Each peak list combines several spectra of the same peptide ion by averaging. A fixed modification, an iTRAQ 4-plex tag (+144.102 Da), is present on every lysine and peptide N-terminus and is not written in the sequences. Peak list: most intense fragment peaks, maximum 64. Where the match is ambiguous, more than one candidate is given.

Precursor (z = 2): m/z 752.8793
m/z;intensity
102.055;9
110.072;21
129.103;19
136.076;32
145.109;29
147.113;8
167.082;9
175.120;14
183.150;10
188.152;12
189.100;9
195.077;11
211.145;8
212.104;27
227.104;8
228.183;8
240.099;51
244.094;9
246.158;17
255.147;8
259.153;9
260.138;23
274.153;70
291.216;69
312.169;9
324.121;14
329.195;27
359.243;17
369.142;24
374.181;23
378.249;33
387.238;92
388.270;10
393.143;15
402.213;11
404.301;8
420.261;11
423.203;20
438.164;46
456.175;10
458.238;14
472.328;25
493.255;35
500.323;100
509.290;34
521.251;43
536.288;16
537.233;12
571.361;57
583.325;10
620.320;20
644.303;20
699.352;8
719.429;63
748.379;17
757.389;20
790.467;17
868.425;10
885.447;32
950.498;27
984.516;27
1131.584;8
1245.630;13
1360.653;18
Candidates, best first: {"DNFVQLGEEGPR": "almost certain"}
Mods: only the fixed ones; Intensity explained: 27%; Cleavages seen: 9 of 11; Order not fixed by the main ion series: G7-E8, G10-P11
Assignments:
ion	m/z
y1	175.120
y3	329.195
y4	458.238
y6	644.303
y7	757.389
y8	885.447
y9	984.516
y10	1131.584
y11	1245.630
b1	260.138
b2	374.181
b3	521.251
b4	620.320
b5	748.379
y2-NH3	255.147
y3-NH3	312.169
y8-NH3	868.425
a3	493.255
Imm-E	102.055
intact tag	145.109

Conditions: The sample analysed here came from Plasmodium falciparum. Fragmentation was done with HCD.